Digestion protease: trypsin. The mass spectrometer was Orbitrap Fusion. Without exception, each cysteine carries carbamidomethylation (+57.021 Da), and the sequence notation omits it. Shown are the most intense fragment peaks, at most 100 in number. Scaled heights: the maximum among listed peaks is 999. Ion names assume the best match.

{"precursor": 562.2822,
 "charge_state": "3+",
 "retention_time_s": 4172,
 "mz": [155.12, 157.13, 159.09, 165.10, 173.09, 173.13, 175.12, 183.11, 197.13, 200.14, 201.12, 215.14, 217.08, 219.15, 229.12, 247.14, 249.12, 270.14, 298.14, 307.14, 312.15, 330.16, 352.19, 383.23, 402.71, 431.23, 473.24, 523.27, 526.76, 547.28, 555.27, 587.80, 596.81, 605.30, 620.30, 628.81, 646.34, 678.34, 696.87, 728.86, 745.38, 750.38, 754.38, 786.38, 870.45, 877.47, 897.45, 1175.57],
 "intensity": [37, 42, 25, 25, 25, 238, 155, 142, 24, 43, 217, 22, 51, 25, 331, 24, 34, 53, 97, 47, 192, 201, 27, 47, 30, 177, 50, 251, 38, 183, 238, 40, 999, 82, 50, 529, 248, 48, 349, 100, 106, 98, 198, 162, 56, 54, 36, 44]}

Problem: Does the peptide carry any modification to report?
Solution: Yes: oxidation on M8.

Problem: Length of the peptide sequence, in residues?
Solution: The peptide has 15 residues.

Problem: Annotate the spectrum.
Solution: 175.12 y1 | 547.28 y5 | 352.19 y6²⁺ | 402.71 y7²⁺ | 526.76 y9²⁺ | 555.27 y10²⁺ | 628.81 y11²⁺ | 678.34 y12²⁺ | 728.86 y13²⁺ | 786.38 y14²⁺ | 229.12 b2 | 330.16 b3 | 523.27 y10-CH4SO²⁺ | 596.81 y11-CH4SO²⁺ | 620.30 y11-NH3²⁺ | 646.34 y12-CH4SO²⁺ | 696.87 y13-CH4SO²⁺ | 754.38 y14-CH4SO²⁺ | 312.15 b3-H2O | 201.12 a2

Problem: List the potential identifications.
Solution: LDTVFGTM[Oxidation]TRPSSTR
Est. probability: 99%

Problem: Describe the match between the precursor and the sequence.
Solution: Compared with the calculated m/z (562.2823), the error amounts to -0.1 ppm.

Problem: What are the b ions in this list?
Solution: b2 and b3.

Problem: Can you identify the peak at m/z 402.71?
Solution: What appears at m/z 402.71 is y7²⁺, namely the last 7 residues (TRPSSTR), charge 2+.

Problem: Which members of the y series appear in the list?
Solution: y1, y5, y6, y7, y9, y10, y11, y12, y13 and y14.